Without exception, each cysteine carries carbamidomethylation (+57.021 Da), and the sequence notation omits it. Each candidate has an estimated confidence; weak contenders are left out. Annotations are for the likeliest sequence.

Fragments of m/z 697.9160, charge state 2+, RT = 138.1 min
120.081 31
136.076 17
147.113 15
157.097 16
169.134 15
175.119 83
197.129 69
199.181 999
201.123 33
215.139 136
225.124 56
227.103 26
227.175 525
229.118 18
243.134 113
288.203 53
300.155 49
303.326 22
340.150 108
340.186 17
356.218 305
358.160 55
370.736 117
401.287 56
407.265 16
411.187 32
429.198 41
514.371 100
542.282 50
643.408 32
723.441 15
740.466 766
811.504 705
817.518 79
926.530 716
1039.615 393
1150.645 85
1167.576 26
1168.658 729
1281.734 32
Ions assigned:
175.12	y1
288.20	y2
401.29	y3
514.37	y4
643.41	y5
740.47	y6
370.74	y6²⁺
811.50	y7
926.53	y8
1039.62	y9
1168.66	y10
1281.73	y11
227.18	b2
356.22	b3
723.44	y6-NH3
1150.65	y10-H2O
199.18	a2
201.12	internal LD-CO
215.14	internal IE-CO
225.12	internal IE-H2O
227.10	internal PE
229.12	internal LD
243.13	internal IE
300.16	internal LDA
340.15	internal ELD-H2O
340.19	internal PEI
358.16	internal ELD
429.20	internal ELDA
Shortlist:
#1 LIELDAPEIIIR [99%]
Modified residues: none
Chemical formula: C64H111N15O19
Theoretical neutral mass: 1393.8181 Da
Explained intensity: 94%
Cleavages seen: 11 of 11
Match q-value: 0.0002
Order not shown by the fragments: none

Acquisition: The biological material was derived from Nautilia sp. PV-1. Sample details: strain: PV-1; material: cells; genome: NZ_CP026530. Protease used: trypsin. Data were collected on Q Exactive HF.